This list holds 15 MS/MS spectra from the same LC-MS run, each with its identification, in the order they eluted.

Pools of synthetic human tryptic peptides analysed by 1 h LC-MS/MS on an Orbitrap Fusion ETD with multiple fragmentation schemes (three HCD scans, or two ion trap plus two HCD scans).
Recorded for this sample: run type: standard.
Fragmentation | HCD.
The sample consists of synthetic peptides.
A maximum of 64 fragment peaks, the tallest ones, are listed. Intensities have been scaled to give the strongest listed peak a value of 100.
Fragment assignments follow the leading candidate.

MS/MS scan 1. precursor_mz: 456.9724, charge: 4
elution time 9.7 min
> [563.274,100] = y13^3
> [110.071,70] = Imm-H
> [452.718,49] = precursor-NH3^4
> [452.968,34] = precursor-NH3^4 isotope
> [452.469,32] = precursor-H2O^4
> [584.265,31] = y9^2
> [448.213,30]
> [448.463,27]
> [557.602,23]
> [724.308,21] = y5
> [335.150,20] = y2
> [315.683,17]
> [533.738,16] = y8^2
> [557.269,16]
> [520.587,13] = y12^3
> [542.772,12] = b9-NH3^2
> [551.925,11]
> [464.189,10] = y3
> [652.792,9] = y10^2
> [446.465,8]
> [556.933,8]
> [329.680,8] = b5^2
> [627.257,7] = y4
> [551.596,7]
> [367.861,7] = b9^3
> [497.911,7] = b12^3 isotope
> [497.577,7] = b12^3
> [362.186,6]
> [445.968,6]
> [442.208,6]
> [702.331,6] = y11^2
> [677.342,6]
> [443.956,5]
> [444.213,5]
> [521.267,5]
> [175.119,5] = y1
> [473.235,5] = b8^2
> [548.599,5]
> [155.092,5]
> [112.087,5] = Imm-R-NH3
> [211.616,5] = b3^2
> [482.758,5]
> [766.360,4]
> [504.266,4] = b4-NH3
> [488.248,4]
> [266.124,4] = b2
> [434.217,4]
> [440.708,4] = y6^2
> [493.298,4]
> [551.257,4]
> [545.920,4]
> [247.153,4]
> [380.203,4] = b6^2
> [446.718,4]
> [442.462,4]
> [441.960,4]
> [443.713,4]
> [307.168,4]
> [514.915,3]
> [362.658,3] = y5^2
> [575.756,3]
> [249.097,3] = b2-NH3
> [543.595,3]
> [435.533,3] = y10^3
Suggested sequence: HQRVHTGERPYEC[Carbamidomethyl]R (0.99)
Theoretical neutral mass: 1823.8598 Da
Residues whose order the peaks leave open: G7-E8

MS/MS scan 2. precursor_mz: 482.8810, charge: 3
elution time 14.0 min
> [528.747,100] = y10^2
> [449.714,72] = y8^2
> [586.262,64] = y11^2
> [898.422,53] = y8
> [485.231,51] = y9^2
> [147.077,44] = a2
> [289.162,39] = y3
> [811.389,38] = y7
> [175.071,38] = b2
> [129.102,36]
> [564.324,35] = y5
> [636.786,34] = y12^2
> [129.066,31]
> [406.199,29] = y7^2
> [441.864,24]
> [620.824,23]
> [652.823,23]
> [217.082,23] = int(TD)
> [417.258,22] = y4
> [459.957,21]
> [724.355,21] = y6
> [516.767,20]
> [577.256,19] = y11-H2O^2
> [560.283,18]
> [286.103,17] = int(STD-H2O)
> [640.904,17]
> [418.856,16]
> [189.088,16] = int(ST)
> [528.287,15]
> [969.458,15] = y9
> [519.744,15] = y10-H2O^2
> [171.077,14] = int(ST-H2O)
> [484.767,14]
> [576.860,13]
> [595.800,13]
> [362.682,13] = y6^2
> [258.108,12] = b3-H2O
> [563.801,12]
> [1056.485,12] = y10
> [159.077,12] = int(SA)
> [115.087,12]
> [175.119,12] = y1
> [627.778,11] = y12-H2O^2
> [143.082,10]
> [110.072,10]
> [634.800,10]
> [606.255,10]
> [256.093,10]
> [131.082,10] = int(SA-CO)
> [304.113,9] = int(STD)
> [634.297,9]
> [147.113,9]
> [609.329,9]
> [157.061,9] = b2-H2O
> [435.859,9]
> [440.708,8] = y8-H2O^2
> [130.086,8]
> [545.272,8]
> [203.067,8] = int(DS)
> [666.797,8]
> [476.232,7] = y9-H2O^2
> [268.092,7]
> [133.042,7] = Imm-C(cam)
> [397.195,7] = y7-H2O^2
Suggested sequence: SSTDSASSC[Carbamidomethyl]FKGGR (0.99)
Theoretical neutral mass: 1445.6205 Da
Residues whose order the peaks leave open: none

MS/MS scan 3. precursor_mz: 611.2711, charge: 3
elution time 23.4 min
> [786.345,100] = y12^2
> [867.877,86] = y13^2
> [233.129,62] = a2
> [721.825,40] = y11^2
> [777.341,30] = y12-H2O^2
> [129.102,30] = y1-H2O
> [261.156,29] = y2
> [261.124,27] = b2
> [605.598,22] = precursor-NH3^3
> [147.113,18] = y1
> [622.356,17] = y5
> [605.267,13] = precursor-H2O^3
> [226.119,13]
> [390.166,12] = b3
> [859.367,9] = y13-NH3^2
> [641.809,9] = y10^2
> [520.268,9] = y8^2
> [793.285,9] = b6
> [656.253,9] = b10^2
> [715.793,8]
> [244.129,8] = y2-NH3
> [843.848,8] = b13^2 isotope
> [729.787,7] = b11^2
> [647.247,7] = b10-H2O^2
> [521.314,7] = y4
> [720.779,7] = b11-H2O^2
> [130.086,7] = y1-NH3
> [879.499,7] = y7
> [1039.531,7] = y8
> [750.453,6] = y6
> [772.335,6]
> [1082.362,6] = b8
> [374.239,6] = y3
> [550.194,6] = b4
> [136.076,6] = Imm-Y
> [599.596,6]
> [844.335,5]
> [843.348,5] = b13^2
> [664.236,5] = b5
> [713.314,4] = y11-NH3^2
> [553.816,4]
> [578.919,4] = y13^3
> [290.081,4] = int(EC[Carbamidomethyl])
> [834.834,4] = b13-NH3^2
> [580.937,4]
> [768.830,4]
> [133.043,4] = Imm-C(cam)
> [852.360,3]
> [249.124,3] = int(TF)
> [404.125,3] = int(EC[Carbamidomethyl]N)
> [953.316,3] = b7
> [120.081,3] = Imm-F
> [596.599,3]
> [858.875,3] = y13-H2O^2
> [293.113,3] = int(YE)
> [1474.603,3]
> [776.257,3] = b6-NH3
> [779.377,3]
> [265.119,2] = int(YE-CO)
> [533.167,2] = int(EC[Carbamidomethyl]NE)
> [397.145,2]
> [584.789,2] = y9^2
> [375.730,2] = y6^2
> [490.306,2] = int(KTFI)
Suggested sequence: PYEC[Carbamidomethyl]NEC[Carbamidomethyl]EKTFINK (0.99)
Theoretical neutral mass: 1830.7917 Da
Residues whose order the peaks leave open: none

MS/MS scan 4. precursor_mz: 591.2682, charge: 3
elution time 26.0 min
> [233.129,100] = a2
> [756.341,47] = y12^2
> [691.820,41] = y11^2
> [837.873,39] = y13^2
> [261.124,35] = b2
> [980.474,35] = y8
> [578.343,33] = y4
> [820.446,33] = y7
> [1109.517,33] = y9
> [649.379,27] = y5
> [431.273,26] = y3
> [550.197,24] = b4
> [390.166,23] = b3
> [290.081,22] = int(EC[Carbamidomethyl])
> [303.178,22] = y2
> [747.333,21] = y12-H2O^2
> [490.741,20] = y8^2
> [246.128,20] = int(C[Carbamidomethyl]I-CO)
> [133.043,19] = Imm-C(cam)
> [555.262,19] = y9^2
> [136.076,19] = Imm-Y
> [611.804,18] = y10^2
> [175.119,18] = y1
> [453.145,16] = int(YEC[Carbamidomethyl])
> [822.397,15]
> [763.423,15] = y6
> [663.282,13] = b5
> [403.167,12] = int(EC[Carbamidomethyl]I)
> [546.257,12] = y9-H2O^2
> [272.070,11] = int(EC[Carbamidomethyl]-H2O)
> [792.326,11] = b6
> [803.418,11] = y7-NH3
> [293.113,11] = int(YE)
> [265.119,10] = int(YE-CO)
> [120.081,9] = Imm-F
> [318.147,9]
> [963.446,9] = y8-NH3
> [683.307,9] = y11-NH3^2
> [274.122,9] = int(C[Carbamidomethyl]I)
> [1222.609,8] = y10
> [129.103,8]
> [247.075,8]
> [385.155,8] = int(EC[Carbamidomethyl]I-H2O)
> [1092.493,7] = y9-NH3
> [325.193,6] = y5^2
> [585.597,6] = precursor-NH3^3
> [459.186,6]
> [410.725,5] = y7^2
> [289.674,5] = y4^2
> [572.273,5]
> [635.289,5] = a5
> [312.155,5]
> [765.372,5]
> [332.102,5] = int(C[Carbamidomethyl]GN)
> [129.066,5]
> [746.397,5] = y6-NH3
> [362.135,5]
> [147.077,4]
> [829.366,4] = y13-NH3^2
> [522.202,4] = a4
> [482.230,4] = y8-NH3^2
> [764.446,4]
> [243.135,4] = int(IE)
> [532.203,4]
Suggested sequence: PYEC[Carbamidomethyl]IEC[Carbamidomethyl]GNAFKQR (0.99)
Theoretical neutral mass: 1770.7818 Da
Residues whose order the peaks leave open: none

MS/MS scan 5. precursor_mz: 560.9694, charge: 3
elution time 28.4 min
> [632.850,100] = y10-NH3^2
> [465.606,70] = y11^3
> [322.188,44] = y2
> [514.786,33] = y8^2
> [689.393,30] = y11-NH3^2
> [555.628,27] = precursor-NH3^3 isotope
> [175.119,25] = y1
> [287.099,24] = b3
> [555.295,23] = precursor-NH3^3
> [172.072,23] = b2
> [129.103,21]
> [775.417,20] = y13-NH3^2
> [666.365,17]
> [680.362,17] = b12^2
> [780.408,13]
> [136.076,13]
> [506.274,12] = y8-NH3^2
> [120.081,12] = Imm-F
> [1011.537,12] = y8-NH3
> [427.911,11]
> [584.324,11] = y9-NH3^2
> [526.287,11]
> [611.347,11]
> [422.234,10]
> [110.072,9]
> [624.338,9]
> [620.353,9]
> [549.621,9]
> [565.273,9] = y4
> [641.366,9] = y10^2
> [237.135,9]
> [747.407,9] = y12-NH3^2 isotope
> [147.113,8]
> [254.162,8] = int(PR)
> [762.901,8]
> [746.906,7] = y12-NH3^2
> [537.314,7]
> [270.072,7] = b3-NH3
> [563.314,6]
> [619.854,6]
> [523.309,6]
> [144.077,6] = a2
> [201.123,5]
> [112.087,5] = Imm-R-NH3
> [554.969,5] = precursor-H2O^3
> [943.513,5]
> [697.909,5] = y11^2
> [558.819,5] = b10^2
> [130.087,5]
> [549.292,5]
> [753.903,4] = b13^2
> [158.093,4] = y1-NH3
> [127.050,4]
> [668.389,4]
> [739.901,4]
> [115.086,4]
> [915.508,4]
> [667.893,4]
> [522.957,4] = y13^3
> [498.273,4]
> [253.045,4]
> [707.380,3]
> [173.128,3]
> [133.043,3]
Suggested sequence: NGDLPRPPLRNEFR (0.99)
Theoretical neutral mass: 1679.8856 Da
Residues whose order the peaks leave open: P5-R6, P7-R10, N11-E12

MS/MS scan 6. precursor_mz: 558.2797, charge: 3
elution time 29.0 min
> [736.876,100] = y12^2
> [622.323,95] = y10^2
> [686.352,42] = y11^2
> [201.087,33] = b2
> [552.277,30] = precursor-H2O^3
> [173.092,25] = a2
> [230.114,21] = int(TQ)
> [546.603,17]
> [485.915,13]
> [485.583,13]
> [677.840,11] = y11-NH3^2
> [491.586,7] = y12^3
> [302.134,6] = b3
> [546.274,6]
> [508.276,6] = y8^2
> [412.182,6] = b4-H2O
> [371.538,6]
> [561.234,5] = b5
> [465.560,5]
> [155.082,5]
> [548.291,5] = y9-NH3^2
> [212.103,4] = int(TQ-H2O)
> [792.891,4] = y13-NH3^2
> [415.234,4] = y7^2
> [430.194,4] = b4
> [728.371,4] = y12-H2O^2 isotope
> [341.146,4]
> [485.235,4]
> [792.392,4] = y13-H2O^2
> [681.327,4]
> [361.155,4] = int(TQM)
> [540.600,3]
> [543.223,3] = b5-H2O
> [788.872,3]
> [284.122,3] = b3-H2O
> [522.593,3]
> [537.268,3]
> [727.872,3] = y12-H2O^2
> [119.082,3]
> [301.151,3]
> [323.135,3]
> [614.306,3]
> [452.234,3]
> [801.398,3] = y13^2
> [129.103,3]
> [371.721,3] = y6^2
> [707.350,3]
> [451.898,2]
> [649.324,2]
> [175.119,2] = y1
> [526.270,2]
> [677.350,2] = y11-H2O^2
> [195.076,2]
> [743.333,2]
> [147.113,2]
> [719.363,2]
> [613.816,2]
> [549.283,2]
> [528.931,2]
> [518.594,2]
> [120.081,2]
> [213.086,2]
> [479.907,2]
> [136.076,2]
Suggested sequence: AETQMPWSSPRVQR (0.99)
Theoretical neutral mass: 1671.8151 Da
Residues whose order the peaks leave open: S9-Q13

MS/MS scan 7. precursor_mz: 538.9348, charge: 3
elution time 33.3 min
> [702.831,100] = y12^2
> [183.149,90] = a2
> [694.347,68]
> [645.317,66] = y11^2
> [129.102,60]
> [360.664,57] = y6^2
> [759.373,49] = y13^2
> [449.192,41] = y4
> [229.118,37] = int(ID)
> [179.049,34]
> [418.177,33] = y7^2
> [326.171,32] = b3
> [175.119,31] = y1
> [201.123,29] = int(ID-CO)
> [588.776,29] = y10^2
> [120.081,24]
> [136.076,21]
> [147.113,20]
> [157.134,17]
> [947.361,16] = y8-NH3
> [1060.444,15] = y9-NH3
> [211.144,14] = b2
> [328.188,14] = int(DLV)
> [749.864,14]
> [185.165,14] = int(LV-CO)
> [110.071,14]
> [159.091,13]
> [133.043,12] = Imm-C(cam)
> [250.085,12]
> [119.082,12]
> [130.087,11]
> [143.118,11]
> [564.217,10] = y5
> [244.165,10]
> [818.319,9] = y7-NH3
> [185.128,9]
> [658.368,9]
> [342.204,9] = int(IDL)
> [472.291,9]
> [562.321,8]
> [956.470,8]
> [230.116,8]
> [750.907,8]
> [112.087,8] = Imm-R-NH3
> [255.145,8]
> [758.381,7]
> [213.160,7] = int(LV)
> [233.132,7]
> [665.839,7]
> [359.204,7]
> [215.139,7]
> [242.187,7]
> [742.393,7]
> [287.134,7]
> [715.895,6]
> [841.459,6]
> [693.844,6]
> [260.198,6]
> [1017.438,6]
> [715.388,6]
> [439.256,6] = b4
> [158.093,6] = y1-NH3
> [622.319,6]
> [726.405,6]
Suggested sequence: PIDLVIEDRDGGC[Carbamidomethyl]R (0.99)
Theoretical neutral mass: 1613.7832 Da
Residues whose order the peaks leave open: V5-E7, G11-C13

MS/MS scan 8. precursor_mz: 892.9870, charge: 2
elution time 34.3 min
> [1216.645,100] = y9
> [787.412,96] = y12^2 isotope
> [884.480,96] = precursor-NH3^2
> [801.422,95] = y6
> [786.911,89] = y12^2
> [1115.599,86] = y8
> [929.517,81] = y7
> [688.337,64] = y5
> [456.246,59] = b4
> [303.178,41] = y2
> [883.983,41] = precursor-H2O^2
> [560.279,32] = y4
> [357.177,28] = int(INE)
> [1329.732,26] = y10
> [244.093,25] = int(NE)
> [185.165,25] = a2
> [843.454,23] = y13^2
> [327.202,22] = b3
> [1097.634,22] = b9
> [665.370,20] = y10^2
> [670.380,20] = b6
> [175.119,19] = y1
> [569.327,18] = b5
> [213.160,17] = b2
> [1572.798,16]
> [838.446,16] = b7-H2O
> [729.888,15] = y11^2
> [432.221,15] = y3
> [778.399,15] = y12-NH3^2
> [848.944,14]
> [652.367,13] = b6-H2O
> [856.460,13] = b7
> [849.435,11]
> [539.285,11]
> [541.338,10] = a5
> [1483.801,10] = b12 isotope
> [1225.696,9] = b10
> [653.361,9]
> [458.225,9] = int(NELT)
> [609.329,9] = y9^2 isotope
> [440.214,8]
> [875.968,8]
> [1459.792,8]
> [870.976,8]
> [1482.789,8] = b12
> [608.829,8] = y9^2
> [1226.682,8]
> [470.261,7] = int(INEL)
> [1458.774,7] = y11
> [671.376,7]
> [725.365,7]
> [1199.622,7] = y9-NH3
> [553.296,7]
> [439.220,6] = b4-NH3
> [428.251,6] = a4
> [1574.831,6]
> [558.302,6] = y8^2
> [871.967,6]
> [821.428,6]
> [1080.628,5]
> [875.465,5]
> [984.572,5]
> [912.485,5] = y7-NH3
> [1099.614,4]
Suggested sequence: VINELTWKLQQEQR (0.99)
Theoretical neutral mass: 1783.9581 Da
Residues whose order the peaks leave open: none

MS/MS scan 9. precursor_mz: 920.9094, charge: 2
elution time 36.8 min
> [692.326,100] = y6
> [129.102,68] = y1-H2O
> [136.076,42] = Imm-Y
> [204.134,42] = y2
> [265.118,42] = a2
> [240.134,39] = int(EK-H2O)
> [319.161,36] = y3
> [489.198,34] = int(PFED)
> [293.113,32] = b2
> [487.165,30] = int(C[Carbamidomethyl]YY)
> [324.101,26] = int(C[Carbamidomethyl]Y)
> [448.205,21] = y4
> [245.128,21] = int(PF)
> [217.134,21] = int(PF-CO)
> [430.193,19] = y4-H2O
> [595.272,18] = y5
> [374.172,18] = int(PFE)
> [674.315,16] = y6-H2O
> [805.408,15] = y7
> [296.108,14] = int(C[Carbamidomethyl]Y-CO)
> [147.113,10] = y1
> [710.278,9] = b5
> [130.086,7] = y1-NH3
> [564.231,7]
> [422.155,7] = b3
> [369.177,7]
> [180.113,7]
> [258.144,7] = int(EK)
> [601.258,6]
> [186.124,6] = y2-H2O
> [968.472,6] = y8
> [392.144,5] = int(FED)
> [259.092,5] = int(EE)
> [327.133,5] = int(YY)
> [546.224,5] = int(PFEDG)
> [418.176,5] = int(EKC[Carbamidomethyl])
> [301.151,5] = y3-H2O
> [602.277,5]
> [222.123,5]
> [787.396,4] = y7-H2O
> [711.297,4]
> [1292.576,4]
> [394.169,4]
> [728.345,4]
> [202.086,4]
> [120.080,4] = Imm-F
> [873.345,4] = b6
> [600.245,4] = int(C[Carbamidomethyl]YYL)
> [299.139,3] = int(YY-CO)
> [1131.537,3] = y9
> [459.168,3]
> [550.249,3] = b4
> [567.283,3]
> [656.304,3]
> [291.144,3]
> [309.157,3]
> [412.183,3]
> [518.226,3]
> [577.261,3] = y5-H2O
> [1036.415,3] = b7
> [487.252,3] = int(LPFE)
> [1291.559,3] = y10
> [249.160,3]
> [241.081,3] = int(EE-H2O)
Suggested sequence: YEEKC[Carbamidomethyl]YYLPFEDGK (0.99)
Theoretical neutral mass: 1839.8026 Da
Residues whose order the peaks leave open: Y1-E2

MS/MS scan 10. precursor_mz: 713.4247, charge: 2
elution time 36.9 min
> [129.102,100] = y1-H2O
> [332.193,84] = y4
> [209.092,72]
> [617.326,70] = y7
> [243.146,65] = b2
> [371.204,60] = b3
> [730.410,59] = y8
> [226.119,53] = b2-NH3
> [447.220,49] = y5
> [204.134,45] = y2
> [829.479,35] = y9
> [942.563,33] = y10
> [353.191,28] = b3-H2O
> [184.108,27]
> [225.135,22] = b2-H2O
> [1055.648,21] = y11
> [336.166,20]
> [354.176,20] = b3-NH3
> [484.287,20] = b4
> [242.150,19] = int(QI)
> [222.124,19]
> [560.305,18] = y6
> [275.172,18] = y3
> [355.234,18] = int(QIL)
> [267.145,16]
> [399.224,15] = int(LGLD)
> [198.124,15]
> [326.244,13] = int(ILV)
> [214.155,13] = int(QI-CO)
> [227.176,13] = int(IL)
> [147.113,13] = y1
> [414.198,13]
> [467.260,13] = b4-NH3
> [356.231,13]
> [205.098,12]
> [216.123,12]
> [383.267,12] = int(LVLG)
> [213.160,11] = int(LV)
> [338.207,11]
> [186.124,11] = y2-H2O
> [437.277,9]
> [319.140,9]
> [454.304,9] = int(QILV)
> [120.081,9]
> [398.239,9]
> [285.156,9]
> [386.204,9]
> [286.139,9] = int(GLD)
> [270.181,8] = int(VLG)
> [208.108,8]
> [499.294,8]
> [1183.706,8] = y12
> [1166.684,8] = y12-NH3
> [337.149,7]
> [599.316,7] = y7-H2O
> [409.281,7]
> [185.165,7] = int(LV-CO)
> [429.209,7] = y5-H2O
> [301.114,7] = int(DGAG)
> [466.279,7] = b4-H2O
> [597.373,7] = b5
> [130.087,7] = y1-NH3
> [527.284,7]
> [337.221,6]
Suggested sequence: NKQILVLGLDGAGK (0.99)
Theoretical neutral mass: 1424.8351 Da
Residues whose order the peaks leave open: N1-K2

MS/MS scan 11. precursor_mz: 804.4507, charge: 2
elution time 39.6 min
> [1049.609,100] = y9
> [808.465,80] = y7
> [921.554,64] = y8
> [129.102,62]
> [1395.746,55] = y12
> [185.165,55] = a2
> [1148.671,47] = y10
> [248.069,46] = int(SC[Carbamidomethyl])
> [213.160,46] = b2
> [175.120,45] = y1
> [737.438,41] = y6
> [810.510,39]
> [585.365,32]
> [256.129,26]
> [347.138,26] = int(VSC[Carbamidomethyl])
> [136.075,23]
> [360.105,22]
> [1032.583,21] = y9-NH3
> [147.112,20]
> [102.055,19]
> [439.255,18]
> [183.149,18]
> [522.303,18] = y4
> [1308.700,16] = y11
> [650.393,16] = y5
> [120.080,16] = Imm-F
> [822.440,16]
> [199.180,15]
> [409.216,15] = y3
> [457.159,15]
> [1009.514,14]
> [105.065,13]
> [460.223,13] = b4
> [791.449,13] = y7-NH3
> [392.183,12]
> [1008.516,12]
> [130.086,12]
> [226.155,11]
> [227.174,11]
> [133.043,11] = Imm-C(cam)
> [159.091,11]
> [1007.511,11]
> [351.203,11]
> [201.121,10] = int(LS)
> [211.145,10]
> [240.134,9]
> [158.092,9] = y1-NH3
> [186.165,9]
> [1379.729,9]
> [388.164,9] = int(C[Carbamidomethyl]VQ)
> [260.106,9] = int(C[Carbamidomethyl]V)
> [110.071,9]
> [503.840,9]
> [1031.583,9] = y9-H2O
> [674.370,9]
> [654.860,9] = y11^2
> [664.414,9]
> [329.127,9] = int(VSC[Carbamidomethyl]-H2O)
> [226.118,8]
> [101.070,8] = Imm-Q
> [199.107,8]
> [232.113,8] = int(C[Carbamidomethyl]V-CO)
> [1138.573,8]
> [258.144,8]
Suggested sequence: LVSC[Carbamidomethyl]VQLASKLSFR (0.99)
Theoretical neutral mass: 1606.8865 Da
Residues whose order the peaks leave open: L1-V2, S12-F13

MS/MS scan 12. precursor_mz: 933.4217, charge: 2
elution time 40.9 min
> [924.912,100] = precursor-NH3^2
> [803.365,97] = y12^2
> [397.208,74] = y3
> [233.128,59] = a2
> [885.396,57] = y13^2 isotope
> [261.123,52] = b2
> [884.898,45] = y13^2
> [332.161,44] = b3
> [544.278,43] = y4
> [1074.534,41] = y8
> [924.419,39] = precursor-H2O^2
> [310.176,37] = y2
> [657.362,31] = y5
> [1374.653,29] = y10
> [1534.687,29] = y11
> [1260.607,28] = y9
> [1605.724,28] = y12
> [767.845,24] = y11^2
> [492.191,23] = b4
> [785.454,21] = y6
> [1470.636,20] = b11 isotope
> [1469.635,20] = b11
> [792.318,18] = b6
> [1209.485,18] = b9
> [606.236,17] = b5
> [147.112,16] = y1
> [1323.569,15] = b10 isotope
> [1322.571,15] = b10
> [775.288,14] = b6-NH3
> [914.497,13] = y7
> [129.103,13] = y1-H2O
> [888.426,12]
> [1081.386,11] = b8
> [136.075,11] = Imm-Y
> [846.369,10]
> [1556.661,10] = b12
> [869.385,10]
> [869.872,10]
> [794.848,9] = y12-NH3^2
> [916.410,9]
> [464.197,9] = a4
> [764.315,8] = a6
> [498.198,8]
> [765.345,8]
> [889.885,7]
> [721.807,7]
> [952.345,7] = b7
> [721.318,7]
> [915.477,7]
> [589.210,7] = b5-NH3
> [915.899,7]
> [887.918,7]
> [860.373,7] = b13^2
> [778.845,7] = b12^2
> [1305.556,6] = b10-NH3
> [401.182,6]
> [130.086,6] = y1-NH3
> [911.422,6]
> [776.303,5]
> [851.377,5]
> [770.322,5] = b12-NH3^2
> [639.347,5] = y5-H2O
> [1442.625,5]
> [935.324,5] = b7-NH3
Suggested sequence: PYAC[Carbamidomethyl]NWC[Carbamidomethyl]EKLFSYK (0.99)
Theoretical neutral mass: 1864.8277 Da
Residues whose order the peaks leave open: none

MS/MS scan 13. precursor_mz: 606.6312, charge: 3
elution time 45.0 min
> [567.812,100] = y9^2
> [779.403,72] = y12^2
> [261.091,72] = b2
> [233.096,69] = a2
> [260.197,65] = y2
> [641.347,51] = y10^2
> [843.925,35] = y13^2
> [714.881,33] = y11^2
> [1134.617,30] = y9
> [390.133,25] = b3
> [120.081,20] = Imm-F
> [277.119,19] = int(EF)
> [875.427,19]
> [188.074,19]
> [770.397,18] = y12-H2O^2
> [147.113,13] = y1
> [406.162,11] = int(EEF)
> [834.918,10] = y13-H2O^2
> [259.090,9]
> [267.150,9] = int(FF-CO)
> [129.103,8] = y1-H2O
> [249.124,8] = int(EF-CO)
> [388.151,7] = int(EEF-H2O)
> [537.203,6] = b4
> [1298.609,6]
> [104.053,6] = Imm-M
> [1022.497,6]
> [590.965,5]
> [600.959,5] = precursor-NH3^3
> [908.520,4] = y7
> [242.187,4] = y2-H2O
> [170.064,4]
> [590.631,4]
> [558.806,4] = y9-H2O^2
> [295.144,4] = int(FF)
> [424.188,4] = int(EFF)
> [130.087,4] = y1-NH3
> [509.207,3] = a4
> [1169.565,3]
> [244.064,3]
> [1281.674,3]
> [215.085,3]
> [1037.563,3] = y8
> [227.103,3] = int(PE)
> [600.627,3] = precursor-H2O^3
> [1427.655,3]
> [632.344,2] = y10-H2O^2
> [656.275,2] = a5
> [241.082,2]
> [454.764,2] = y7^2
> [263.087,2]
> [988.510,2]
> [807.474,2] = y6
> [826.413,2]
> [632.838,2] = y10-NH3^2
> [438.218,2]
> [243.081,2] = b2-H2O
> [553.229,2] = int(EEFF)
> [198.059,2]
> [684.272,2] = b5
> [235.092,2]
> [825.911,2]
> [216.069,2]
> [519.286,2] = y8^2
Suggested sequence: MEEFFPETYRLDLK (0.99)
Theoretical neutral mass: 1816.8706 Da
Residues whose order the peaks leave open: Y9-D12

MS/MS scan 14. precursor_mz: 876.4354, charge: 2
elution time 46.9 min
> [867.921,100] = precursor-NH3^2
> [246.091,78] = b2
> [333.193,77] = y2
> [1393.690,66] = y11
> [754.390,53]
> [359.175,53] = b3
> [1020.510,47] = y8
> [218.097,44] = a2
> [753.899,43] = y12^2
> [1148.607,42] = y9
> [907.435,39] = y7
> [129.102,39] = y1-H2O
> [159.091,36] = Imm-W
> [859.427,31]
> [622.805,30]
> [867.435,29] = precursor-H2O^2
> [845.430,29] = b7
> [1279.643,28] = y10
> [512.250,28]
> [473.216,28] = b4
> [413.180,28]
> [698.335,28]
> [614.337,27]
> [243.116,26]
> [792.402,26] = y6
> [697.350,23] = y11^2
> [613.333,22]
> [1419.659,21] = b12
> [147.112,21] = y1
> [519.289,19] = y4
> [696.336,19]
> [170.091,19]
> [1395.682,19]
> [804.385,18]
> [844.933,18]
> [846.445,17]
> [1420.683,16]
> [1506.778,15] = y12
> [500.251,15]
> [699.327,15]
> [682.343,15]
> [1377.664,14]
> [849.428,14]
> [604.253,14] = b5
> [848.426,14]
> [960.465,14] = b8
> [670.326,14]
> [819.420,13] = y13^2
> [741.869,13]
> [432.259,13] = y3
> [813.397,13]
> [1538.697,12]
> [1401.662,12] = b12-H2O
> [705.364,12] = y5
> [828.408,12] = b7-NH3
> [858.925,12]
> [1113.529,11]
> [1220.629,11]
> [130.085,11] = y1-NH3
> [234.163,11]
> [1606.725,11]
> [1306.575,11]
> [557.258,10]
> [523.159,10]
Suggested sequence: NMINMKIDSWSVWK (0.99)
Theoretical neutral mass: 1750.8535 Da
Residues whose order the peaks leave open: none

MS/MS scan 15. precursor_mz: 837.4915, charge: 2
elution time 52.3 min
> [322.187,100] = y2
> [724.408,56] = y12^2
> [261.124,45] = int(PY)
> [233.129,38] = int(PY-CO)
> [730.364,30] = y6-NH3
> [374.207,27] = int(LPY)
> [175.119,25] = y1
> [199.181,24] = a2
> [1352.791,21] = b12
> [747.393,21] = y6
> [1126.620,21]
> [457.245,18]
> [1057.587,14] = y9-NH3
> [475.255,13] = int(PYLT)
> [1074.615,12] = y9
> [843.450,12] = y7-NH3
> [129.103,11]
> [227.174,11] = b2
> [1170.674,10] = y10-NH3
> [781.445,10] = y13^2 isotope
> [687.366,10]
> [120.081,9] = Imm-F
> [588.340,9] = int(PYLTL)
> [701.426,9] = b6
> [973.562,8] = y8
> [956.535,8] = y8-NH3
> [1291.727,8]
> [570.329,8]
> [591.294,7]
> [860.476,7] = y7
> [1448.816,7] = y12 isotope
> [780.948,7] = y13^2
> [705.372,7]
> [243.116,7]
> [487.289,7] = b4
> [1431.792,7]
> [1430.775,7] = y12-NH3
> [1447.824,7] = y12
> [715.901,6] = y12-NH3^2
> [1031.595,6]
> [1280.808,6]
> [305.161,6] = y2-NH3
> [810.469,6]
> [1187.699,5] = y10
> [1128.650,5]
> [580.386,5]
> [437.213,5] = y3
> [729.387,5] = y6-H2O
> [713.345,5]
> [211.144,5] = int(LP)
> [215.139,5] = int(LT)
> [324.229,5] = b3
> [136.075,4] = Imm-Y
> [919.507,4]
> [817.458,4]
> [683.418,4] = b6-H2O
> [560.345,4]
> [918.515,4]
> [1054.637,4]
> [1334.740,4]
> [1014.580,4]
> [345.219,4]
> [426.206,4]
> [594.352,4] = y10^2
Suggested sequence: LLPYLTLLPGRDFR (0.99)
Theoretical neutral mass: 1672.9665 Da
Residues whose order the peaks leave open: P9-R11